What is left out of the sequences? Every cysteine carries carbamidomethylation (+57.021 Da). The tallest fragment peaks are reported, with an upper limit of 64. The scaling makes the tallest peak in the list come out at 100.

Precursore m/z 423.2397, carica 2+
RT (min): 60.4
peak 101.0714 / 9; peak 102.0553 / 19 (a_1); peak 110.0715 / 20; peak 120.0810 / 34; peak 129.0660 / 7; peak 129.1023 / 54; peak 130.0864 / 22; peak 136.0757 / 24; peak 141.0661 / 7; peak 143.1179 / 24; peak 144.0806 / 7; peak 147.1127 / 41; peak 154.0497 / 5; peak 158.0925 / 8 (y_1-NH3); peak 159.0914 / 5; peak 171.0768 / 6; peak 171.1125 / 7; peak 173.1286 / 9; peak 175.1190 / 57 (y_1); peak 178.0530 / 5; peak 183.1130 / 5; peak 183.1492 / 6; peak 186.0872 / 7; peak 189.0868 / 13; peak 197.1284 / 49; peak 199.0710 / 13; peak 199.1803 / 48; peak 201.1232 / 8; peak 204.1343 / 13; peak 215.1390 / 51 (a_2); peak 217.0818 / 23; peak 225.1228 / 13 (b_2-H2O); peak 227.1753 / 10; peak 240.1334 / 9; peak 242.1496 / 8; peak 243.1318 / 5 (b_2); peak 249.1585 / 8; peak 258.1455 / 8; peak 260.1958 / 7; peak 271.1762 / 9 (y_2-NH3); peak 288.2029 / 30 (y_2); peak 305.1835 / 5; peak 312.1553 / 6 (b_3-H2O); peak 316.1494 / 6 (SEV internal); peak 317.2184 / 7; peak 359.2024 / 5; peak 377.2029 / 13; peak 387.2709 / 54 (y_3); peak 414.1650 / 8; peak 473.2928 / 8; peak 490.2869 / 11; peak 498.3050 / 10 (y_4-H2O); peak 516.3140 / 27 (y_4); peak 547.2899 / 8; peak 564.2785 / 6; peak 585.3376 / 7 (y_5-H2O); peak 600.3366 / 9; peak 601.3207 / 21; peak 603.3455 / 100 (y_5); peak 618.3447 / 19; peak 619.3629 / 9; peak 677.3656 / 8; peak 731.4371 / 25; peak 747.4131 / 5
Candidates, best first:
#1 ELSEVLR, 0.50
#2 ELSEVIR, 0.50
The I/L forms fit the peaks equally well.
Observed mass: 844.465 Da

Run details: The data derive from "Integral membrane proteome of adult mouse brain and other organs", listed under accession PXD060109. The sample under study is from Mus musculus. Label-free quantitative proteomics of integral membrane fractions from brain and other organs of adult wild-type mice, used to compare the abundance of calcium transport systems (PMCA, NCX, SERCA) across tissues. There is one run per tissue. Sample details: genotype: wild type; material: kidney; extract: integral membrane fraction (carbonate-extracted); time: adult. The digest was prepared with trypsin.